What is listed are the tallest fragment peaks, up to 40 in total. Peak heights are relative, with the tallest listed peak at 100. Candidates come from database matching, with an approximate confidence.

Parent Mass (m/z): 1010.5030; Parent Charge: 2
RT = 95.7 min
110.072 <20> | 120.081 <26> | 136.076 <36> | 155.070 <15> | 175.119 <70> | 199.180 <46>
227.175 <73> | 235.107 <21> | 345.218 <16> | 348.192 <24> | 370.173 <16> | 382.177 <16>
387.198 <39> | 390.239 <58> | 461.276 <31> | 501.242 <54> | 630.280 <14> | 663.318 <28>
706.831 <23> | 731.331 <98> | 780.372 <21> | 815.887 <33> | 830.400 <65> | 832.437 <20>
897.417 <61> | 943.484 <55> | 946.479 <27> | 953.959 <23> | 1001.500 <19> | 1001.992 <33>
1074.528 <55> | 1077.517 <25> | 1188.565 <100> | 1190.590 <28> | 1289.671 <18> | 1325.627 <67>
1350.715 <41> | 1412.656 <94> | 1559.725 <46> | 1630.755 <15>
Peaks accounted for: 175.12 -> y1 | 387.20 -> y3 | 501.24 -> y4 | 630.28 -> y5 | 731.33 -> y6 | 830.40 -> y7 | 943.48 -> y8 | 1074.53 -> y9 | 1188.57 -> y10 | 1325.63 -> y11 | 663.32 -> y11(2+) | 1412.66 -> y12 | 706.83 -> y12(2+) | 1559.73 -> y13 | 780.37 -> y13(2+) | 1630.76 -> y14 | 815.89 -> y14(2+) | 897.42 -> y15(2+) | 953.96 -> y16(2+) | 227.18 -> b2 | 390.24 -> b3 | 461.28 -> b4 | 832.44 -> b7 | 946.48 -> b8 | 1077.52 -> b9 | 1289.67 -> b11 | 370.17 -> y3-NH3 | 199.18 -> a2 | 1001.50 -> precursor-H2O(2+) | 1001.99 -> precursor-NH3(2+) | 235.11 -> int(YA) | 348.19 -> int(LYA) | 382.18 -> int(YAF) | 110.07 -> immonium H | 120.08 -> immonium F | 136.08 -> immonium Y
Peptide call: ILYAFSHNMLVTENPDR
Match probability: 0.99
PTMs: none
Mass error: +1.5 ppm
Bonds covered: 15 of 16
Taxon: Homo sapiens
Precursor neutral mass: 2018.991 Da
Order not shown by the fragments: P15-D16

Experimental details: The sample analysed here came from Homo sapiens. Conditions of this sample: material: ejaculated spermatozoa. The peptides result from digestion with trypsin. Ions fragmented via HCD.